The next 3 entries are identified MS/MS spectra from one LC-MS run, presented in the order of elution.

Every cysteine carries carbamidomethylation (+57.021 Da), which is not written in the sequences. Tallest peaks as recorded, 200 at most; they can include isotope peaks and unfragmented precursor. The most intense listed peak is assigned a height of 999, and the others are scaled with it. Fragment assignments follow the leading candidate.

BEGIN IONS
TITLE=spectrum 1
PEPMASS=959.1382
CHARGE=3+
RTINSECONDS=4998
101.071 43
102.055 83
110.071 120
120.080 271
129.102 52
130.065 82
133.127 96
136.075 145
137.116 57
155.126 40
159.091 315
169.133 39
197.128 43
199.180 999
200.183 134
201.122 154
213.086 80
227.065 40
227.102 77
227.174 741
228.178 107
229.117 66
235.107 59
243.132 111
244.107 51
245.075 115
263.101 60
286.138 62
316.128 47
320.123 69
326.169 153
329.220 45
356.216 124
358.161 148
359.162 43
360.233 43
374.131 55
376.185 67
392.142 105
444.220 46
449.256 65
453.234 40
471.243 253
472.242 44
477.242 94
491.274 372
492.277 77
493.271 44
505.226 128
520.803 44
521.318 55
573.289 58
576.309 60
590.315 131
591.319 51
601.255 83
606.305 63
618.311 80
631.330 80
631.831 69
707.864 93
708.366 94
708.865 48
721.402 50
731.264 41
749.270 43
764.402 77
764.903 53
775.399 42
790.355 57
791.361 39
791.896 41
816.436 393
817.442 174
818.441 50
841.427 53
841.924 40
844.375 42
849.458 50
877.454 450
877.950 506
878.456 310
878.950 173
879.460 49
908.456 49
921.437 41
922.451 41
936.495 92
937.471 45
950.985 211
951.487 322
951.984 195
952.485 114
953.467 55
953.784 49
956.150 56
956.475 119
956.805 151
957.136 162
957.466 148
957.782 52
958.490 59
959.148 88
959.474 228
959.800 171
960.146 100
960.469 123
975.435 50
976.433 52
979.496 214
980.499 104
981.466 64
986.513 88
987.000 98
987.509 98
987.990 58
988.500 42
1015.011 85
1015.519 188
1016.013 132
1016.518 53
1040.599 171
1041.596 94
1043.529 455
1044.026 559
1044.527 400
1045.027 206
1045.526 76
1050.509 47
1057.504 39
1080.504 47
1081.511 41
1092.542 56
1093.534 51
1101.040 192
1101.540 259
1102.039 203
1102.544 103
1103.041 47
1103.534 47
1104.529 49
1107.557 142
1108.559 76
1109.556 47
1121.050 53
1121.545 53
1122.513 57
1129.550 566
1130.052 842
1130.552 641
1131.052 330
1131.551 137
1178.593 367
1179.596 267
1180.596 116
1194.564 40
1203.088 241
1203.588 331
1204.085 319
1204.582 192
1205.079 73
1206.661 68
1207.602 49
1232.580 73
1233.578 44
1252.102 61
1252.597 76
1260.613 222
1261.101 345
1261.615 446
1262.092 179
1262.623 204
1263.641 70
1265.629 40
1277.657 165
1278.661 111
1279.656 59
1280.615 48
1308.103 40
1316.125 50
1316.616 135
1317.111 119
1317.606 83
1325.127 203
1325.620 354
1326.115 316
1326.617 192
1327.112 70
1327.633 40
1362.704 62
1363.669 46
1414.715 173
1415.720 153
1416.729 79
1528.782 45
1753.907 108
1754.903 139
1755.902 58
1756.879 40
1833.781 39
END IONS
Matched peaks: 360.233 y3 +GRK, 491.274 y4 +M, 606.305 y5 +D, 816.436 y7 +PL, 979.496 y8 +Y, 1107.557 y9 +Q, 1178.593 y10 +A, 1277.657 y11 +V, 1414.715 y12 +H, 707.864 y12^2, 764.402 y13^2 +I, 1753.907 y15 +PE, 877.454 y15^2, 950.985 y16^2 +F, 986.513 y17^2 +A, 1015.011 y18^2 +G, 1043.529 y19^2 +G, 1101.040 y20^2 +D, 1129.550 y21^2 +G, 1203.088 y22^2 +F, 1260.613 y23^2 +D, 1325.127 y24^2 +E, 921.437 y25^3 +L, 227.174 b2 +LL, 356.216 b3 +E, 471.243 b4 +D, 618.311 b5 +F, 790.355 b7 +GD, 975.435 b10 +GGA, 1122.513 b11 +F, 129.102 y1-H2O, 1092.542 y20-NH3^2, 1121.050 y21-NH3^2, 1194.564 y22-NH3^2, 1252.102 y23-NH3^2, 1316.125 y24-H2O^2, 1316.616 y24-NH3^2, 453.234 b4-H2O, 199.180 a2, 590.315 a5, 953.467 p-NH3^3, 201.122 internal LD-CO, 227.065 internal ED-H2O, 227.102 internal PE, 229.117 internal LD, 235.107 internal DF-CO, 243.132 internal LE, 245.075 internal ED, 263.101 internal DF, 320.123 internal DFG, 326.169 internal PLD, 358.161 internal LED, 374.131 internal EDF-H2O, 392.142 internal EDF, 477.242 internal PEIH, 505.226 internal LEDF, 576.309 internal PEIHV, 101.071 imm Q, 102.055 imm E, 110.071 imm H, 120.080 imm F, 136.075 imm Y, 200.183 a2 isotope, 228.178 b2 isotope, 359.162 internal LED isotope, 472.242 b4 isotope, 492.277 y4 isotope, 591.319 a5 isotope, 708.366 y12^2 isotope, 708.865 y12^2 2nd isotope, 764.903 y13^2 isotope, 791.361 b7 isotope, 817.442 y7 isotope, 818.441 y7 2nd isotope, 877.950 y15^2 isotope, 878.456 y15^2 2nd isotope, 878.950 y15^2 3rd isotope, 951.487 y16^2 isotope, 951.984 y16^2 2nd isotope, 952.485 y16^2 3rd isotope, 976.433 b10 isotope, 980.499 y8 isotope, 1015.519 y18^2 isotope, 1016.013 y18^2 2nd isotope, 1016.518 y18^2 3rd isotope, 1044.026 y19^2 isotope, 1044.527 y19^2 2nd isotope, 1045.027 y19^2 3rd isotope, 1101.540 y20^2 isotope, 1102.039 y20^2 2nd isotope, 1102.544 y20^2 3rd isotope, 1108.559 y9 isotope, 1109.556 y9 2nd isotope, 1121.545 y21-NH3^2 isotope, 1130.052 y21^2 isotope, 1130.552 y21^2 2nd isotope, 1131.052 y21^2 3rd isotope, 1179.596 y10 isotope, 1180.596 y10 2nd isotope, 1203.588 y22^2 isotope, 1204.085 y22^2 2nd isotope, 1204.582 y22^2 3rd isotope, 1252.597 y23-NH3^2 isotope, 1278.661 y11 isotope, 1279.656 y11 2nd isotope, 1317.111 y24-NH3^2 isotope, 1317.606 y24-NH3^2 2nd isotope, 1325.620 y24^2 isotope, 1326.115 y24^2 2nd isotope, 1326.617 y24^2 3rd isotope, 1415.720 y12 isotope, 1416.729 y12 2nd isotope, 1754.903 y15 isotope, 1755.902 y15 2nd isotope
Hits:
- LLEDFGDGGAFPEIHVAQYPLDMGRK (0.99)
Calculated mass: 2874.4011 Da

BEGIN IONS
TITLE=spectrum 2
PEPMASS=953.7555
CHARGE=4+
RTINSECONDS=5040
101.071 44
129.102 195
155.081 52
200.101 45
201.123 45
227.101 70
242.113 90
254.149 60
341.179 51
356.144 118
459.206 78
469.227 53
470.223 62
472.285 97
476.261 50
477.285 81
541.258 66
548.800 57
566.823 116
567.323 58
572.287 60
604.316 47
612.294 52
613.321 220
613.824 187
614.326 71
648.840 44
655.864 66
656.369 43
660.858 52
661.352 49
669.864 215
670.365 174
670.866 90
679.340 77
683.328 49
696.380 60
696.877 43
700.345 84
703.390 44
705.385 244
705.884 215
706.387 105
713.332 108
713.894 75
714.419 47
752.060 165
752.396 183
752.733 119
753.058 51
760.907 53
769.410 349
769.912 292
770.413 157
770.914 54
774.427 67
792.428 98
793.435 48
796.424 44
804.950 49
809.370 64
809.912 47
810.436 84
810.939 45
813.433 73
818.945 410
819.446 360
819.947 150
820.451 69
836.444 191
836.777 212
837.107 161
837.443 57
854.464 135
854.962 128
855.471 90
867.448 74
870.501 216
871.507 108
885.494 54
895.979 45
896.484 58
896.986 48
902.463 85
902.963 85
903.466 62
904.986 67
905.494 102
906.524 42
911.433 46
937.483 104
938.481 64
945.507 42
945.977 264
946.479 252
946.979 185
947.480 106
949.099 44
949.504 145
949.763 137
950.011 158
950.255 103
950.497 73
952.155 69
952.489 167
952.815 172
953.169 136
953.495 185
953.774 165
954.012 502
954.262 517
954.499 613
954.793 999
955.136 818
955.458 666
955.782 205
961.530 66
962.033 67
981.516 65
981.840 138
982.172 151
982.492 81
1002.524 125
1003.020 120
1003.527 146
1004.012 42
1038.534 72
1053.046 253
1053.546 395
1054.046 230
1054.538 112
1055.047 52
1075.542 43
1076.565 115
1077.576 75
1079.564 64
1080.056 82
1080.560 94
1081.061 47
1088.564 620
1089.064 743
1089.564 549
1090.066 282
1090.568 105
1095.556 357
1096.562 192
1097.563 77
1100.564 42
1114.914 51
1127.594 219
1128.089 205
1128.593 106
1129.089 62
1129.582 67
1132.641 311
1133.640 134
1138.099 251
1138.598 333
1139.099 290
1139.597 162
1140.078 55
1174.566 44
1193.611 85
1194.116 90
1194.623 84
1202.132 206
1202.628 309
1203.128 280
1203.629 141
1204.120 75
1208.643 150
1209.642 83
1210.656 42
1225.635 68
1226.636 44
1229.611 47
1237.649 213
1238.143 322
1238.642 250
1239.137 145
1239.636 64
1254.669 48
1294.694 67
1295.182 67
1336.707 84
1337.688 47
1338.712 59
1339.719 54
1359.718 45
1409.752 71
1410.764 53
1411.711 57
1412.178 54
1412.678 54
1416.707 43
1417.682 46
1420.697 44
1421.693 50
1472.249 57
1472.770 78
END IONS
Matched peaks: 477.285 y4, 679.340 y6 +SD, 792.428 y7 +I, 1076.565 y10 +GNI, 902.463 y17^2, 945.977 y18^2 +S, 1002.524 y19^2 +I, 1053.046 y20^2 +T, 1088.564 y21^2 +A, 1138.099 y22^2 +V, 1202.132 y23^2 +Q, 1237.649 y24^2 +A, 981.516 y28^3, 472.285 b4, 870.501 b8, 548.800 b10^2 +PE, 1225.635 b11 +E, 613.321 b11^2, 1338.712 b12 +I, 669.864 b12^2, 1409.752 b13 +A, 705.385 b13^2, 769.410 b14^2 +Q, 818.945 b15^2 +V, 854.464 b16^2 +A, 904.986 b17^2 +T, 961.530 b18^2 +I, 129.102 y1-H2O, 1193.611 y23-NH3^2, 1079.564 b10-NH3, 604.316 b11-H2O^2, 660.858 b12-H2O^2, 696.380 b13-H2O^2, 760.907 b14-NH3^2, 810.436 b15-NH3^2, 895.979 b17-H2O^2, 896.484 b17-NH3^2, 1359.718 b26-H2O^2, 949.504 p-NH3^4, 200.101 internal AQ, 201.123 internal VT, 227.101 internal PE, 356.144 internal PEE, 469.227 internal PEEI, 101.071 imm Q, 613.824 b11^2 isotope, 614.326 b11^2 2nd isotope, 670.365 b12^2 isotope, 670.866 b12^2 2nd isotope, 696.877 b13-H2O^2 isotope, 705.884 b13^2 isotope, 706.387 b13^2 2nd isotope, 769.912 b14^2 isotope, 770.413 b14^2 2nd isotope, 770.914 b14^2 3rd isotope, 793.435 y7 isotope, 810.939 b15-NH3^2 isotope, 819.446 b15^2 isotope, 819.947 b15^2 2nd isotope, 820.451 b15^2 3rd isotope, 854.962 b16^2 isotope, 871.507 b8 isotope, 896.986 b17-NH3^2 isotope, 902.963 y17^2 isotope, 903.466 y17^2 2nd isotope, 905.494 b17^2 isotope, 946.479 y18^2 isotope, 946.979 y18^2 2nd isotope, 947.480 y18^2 3rd isotope, 949.763 p-NH3^4 isotope, 950.011 p-NH3^4 2nd isotope, 950.255 p-NH3^4 3rd isotope, 962.033 b18^2 isotope, 1003.020 y19^2 isotope, 1003.527 y19^2 2nd isotope, 1053.546 y20^2 isotope, 1054.046 y20^2 2nd isotope, 1054.538 y20^2 3rd isotope, 1077.576 y10 isotope, 1089.064 y21^2 isotope, 1089.564 y21^2 2nd isotope, 1090.066 y21^2 3rd isotope, 1138.598 y22^2 isotope, 1139.099 y22^2 2nd isotope, 1139.597 y22^2 3rd isotope, 1194.116 y23-NH3^2 isotope, 1194.623 y23-NH3^2 2nd isotope, 1202.628 y23^2 isotope, 1203.128 y23^2 2nd isotope, 1203.629 y23^2 3rd isotope, 1226.636 b11 isotope, 1238.143 y24^2 isotope, 1238.642 y24^2 2nd isotope, 1239.137 y24^2 3rd isotope, 1339.719 b12 isotope, 1410.764 b13 isotope
Hits:
- KQSKPVTTPEEIAQVATISANGDKEIGNIISDAMKK (0.99)
Calculated mass: 3811.0037 Da

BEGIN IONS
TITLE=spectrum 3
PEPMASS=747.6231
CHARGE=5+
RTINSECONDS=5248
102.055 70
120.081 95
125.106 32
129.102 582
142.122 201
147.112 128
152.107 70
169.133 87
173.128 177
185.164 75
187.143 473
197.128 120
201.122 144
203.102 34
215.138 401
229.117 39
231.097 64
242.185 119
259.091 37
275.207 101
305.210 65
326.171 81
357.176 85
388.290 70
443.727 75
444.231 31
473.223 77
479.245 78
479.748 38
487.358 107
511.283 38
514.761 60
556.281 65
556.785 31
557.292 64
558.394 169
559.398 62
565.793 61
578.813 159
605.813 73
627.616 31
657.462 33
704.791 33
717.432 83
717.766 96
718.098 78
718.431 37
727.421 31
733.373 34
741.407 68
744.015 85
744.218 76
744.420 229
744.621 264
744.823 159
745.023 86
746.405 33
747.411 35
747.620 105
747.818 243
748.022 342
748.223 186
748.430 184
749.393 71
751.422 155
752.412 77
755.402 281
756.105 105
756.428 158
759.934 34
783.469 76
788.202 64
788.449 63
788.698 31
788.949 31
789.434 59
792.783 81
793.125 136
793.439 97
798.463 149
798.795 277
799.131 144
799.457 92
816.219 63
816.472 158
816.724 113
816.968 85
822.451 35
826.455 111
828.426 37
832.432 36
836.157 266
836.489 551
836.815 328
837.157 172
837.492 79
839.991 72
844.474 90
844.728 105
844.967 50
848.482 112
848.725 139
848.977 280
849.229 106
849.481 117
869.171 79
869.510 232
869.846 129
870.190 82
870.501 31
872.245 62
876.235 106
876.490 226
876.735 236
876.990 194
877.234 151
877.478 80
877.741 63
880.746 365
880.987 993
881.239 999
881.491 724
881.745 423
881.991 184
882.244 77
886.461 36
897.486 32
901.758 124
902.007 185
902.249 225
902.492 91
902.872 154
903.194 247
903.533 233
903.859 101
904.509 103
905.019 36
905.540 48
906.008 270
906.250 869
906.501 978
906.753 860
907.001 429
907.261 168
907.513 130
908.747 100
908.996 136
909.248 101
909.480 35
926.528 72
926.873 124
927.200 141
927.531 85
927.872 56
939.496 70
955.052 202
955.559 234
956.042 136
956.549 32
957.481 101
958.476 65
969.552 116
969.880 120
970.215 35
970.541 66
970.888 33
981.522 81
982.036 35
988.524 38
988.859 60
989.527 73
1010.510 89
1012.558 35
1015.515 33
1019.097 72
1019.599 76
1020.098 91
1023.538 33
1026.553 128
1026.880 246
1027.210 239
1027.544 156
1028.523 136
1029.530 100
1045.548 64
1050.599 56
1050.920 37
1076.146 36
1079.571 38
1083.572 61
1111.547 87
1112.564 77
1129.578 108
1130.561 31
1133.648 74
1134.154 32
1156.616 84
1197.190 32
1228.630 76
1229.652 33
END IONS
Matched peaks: 147.112 y1 +K, 275.207 y2 +K, 388.290 y3 +L, 487.358 y4 +V, 558.394 y5 +A, 657.462 y6 +V, 783.469 y14^2, 955.052 y17^2 +TEL, 1019.097 y18^2 +K, 717.432 y19^3 +L, 1197.190 y21^2 +QD, 798.463 y21^3, 836.157 y22^3 +I, 869.171 y23^3 +V, 902.872 y24^3 +T, 926.528 y25^3 +A, 969.552 y26^3 +E, 704.791 y31^5, 215.138 b2 +LT, 473.223 b4 +EE, 957.481 b8, 479.245 b8^2, 1028.523 b9 +A, 514.761 b9^2, 1129.578 b10 +T, 1228.630 b11 +V, 1026.553 b27^3, 129.102 y1-H2O, 197.128 b2-H2O, 326.171 b3-H2O, 1010.510 b9-H2O, 1111.547 b10-H2O, 556.281 b10-H2O^2, 605.813 b11-H2O^2, 187.143 a2, 744.015 p-H2O^5, 744.218 p-NH3^5, 747.620 p^5, 357.176 internal ELN, 102.055 imm E, 479.748 b8^2 isotope, 556.785 b10-H2O^2 isotope, 559.398 y5 isotope, 717.766 y19^3 isotope, 718.098 y19^3 2nd isotope, 718.431 y19^3 3rd isotope, 744.420 p-NH3^5 isotope, 744.621 p-NH3^5 2nd isotope, 744.823 p-NH3^5 3rd isotope, 747.818 p^5 isotope, 748.022 p^5 2nd isotope, 748.223 p^5 3rd isotope, 798.795 y21^3 isotope, 799.131 y21^3 2nd isotope, 836.489 y22^3 isotope, 869.510 y23^3 isotope, 869.846 y23^3 2nd isotope, 955.559 y17^2 isotope, 958.476 b8 isotope, 969.880 y26^3 isotope, 970.215 y26^3 2nd isotope, 970.541 y26^3 3rd isotope, 1019.599 y18^2 isotope, 1020.098 y18^2 2nd isotope, 1026.880 b27^3 isotope, 1027.210 b27^3 2nd isotope, 1027.544 b27^3 3rd isotope, 1029.530 b9 isotope
Hits:
- LTEELNKEATVIQDLKTELLQRPGIEDVAVLKK (0.99)
Calculated mass: 3733.0877 Da

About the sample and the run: Material from Homo sapiens was analysed. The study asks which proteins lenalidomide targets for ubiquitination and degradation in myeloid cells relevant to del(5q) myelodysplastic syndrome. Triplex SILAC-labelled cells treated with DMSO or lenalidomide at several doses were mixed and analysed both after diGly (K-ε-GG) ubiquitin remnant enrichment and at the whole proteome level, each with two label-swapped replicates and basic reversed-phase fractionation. Digestion was done with trypsin. The data were collected using HCD fragmentation.